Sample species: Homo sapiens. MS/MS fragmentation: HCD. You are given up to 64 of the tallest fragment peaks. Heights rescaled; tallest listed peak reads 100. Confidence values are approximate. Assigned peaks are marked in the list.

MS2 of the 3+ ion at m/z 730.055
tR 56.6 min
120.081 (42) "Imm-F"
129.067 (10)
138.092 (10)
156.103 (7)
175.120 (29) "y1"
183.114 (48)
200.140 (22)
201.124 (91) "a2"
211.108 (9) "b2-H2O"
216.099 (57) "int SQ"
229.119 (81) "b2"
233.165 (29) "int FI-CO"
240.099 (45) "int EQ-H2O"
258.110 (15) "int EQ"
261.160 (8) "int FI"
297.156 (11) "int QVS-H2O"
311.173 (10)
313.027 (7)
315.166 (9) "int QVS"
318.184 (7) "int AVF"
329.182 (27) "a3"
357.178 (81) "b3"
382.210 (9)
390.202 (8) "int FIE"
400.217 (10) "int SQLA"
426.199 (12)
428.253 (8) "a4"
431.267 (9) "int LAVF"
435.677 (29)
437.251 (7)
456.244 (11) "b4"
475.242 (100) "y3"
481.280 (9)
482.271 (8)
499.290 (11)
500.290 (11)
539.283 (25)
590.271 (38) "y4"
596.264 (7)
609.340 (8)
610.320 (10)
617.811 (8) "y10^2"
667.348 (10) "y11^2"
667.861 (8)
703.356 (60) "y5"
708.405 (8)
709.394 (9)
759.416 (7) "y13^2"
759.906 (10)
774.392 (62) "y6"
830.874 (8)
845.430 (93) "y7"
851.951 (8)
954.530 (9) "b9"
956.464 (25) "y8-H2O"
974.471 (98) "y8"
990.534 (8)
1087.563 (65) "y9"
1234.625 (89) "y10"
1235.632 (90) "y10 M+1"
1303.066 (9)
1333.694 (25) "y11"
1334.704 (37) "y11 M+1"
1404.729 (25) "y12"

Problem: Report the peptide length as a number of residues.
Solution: Number of residues: 19.

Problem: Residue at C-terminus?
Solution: R (arginine).

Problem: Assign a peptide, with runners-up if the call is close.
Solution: VEQVSQLAVFIEAALDYHR
How sure: high, 99%

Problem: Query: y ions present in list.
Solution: y1, y3, y4, y5, y6, y7, y8, y9, y10, y11, y12 and y13.

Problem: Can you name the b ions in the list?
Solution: b2, b3, b4 and b9.